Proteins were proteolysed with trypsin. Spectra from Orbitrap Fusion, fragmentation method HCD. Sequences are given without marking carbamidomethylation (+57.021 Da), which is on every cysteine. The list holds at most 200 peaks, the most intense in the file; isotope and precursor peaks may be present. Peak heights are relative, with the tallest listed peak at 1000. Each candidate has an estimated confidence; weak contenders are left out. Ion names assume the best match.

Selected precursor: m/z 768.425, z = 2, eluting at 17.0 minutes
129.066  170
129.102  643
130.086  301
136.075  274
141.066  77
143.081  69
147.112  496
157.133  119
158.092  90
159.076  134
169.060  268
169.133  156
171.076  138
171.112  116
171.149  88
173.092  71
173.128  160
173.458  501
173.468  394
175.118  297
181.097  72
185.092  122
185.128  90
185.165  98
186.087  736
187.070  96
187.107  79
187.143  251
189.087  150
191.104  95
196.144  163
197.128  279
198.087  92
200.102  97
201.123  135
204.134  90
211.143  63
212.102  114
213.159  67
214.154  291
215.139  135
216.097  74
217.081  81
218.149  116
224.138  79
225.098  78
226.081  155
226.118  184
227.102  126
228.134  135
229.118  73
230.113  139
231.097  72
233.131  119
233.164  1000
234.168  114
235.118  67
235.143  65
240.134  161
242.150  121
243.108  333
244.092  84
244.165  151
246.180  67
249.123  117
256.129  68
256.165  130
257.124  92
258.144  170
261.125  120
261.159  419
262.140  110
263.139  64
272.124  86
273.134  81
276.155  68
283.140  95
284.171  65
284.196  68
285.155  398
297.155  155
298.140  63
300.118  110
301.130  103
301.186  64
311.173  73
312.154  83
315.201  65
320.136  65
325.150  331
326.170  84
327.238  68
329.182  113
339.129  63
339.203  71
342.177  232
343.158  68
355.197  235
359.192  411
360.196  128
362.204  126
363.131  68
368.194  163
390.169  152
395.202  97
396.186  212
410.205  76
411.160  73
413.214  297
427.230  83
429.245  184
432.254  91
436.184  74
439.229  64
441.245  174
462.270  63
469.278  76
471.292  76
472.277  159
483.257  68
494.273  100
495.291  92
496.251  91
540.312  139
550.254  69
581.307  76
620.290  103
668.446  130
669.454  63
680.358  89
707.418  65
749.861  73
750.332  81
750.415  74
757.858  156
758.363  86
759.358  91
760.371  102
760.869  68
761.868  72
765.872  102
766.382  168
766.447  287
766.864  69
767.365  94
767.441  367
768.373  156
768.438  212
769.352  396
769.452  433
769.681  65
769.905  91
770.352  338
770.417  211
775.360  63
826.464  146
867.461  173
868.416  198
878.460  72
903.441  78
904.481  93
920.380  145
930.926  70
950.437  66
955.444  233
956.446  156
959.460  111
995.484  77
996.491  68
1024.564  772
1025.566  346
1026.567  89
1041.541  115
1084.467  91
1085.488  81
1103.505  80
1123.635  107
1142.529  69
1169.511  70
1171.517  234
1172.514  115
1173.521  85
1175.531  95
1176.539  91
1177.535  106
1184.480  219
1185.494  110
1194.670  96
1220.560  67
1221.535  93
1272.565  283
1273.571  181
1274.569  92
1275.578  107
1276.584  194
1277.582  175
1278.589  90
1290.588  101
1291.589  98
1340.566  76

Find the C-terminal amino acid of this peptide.
Lysine, symbol K.

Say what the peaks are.
147.112 y1 +K | 276.155 y2 +E | 472.277 y4 +PV | 826.464 y7 +PEK | 1024.564 y9 +PT | 1123.635 y10 +V | 1194.670 y11 +A | 243.108 b2 +QN | 342.177 b3 +V | 413.214 b4 +A | 129.102 y1-H2O | 130.086 y1-NH3 | 258.144 y2-H2O | 225.098 b2-H2O | 226.081 b2-NH3 | 325.150 b3-NH3 | 395.202 b4-H2O | 396.186 b4-NH3 | 494.273 b5-H2O | 285.155 internal NVA | 326.170 internal PVE | 355.197 internal PEK | 680.358 internal PEKPVE | 1025.566 y9 13C | 1026.567 y9 13C2

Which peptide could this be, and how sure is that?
{"QNVAVPTPEKPVEK": 0.99}
Probable second peptide in the scan: LFTSESVSEGHPDK (2+, m/z 766.86): 261.159 b2 | 262.140 y2 | 359.192 y3 | 362.204 b3 | 496.251 y4 | 868.416 y8 | 955.444 y9 | 1171.517 y11 | 1272.565 y12